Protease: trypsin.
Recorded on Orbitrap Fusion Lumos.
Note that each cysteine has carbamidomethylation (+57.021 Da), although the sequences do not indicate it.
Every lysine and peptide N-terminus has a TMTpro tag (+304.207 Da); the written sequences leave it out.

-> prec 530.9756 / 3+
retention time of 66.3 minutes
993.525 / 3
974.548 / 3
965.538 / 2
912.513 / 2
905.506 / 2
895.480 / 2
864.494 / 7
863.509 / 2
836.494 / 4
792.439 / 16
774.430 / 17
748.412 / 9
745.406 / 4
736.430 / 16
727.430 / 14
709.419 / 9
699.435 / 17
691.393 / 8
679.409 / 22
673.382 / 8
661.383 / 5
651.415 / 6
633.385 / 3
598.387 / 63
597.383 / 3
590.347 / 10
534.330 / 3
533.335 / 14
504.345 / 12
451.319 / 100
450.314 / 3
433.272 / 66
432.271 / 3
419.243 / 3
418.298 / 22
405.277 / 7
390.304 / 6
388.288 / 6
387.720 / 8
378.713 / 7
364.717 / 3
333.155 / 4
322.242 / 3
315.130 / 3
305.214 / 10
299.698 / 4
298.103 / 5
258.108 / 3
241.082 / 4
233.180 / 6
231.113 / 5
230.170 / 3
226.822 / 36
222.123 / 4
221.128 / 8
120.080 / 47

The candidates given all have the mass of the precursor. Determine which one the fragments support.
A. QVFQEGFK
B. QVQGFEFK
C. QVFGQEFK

Answer C: QVFGQEFK.

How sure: confident, 98%
Fragment matches: y1 (451.32) | y2 (598.39) | y2^2+ (299.70) | y3 (727.43) | y5 (912.51) | b1 (433.27) | b3 (679.41) | b4 (736.43) | b5 (864.49) | b6 (993.53) | y3-H2O (709.42) | y4-H2O^2+ (419.24) | y5-NH3 (895.48) | a1 (405.28) | a2 (504.35) | a3 (651.42) | a5 (836.49) | a6 (965.54) | internal QE (258.11) | internal GQE (315.13) | internal FGQ (333.16) | immonium F (120.08) | intact tag (305.21)